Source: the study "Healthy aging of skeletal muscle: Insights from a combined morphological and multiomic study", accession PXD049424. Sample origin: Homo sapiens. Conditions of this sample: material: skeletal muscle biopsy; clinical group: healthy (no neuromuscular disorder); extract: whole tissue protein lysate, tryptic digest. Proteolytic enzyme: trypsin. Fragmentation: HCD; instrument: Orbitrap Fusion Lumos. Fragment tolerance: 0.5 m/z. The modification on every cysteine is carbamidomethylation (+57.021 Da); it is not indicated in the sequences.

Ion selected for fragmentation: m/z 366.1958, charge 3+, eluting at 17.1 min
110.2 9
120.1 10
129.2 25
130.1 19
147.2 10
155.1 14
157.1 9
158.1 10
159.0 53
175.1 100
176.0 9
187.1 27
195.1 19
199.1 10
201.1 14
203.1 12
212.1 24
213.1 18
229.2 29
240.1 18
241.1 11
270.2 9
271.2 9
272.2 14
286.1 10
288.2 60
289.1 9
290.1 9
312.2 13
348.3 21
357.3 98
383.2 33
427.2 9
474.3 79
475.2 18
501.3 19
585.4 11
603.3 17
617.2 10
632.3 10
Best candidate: KELS[Formyl]DIAHR (prob. 30%) / [Formyl]-KELSDIAHR (prob. 10%)
These differ only in where the modification sits.
Assigned peaks under the best match:
  110.2 imm. H
  175.1 y1+
  312.2 y2+
  357.3 b6++
  383.2 y3+